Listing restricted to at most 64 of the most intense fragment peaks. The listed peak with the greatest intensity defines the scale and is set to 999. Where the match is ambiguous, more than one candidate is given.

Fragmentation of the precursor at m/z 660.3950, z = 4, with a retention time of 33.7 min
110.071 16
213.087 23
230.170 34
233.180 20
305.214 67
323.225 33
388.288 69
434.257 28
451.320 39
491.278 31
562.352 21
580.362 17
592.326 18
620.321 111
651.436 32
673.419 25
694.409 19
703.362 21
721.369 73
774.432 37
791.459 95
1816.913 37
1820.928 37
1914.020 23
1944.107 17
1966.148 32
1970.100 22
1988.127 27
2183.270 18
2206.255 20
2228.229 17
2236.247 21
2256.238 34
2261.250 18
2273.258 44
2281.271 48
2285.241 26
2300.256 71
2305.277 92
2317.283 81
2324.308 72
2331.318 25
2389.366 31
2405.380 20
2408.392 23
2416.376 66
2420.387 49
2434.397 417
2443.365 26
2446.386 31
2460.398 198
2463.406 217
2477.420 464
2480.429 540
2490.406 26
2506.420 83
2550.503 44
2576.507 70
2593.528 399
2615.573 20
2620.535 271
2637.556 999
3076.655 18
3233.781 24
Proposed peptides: no peptide assigned
Precursor neutral mass: 2637.551 Da

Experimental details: The analysed material came from Rattus norvegicus. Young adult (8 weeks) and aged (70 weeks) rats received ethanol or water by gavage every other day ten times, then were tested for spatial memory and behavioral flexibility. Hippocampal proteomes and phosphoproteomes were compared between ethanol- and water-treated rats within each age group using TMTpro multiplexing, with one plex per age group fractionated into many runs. Recorded for this sample: material: hippocampus; time: aged (70 weeks old at start); tmt mix: ethanol gavage and water gavage rats; fraction: 18. Proteolytic enzyme: trypsin. MS used: Q Exactive HF.